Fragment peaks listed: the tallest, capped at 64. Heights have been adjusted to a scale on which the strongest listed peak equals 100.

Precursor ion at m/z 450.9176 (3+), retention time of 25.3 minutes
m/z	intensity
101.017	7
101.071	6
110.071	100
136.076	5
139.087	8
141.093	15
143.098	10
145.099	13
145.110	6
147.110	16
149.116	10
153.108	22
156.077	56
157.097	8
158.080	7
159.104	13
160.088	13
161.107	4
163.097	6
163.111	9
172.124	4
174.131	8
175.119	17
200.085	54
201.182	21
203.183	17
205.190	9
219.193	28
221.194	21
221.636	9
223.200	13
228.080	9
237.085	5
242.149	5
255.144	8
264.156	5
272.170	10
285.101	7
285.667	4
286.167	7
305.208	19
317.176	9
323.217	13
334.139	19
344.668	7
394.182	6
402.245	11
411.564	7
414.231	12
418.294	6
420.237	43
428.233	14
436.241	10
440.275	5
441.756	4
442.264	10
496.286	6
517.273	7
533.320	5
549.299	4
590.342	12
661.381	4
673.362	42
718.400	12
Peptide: (itraq8)-DIGAGHIQVH
Match confidence: high, 99%
Modifications: an iTRAQ 8-plex tag on the N-terminus | Precursor error: -3.6 ppm | Matched intensity: 32% | Bond coverage: 8 of 9 | Protein: Uncharacterized protein (C7M84_015713, A0A423SQ15) | Position in protein: 196-205 | Observed mass: 1349.731 Da
Peak identities: imm(Q) (101.071) | imm(H) (110.071) | y1 (156.077) | internal IGA (242.149) | y2 (255.144) | y5(2+) (317.176) | b1 (420.237) | b6(2+) (428.233) | y4 (496.286) | b2 (533.320) | b3 (590.342) | b4 (661.381) | b5 (718.400)

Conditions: Sample organism: Penaeus vannamei. Shrimp (Penaeus vannamei) were injected with dsRNA against interferon regulatory factor (PvIRF) or control EGFP dsRNA, then infected with white spot syndrome virus 12 h later. Hepatopancreas was collected 12 h after infection, pooled into three subgroups per group, and profiled by iTRAQ quantitative proteomics. Recorded for this sample: material: hepatopancreas; treatment: white spot syndrome virus infection; time: 12 h post infection. The sample was digested using trypsin. The mass spectrometer was Q Exactive HF.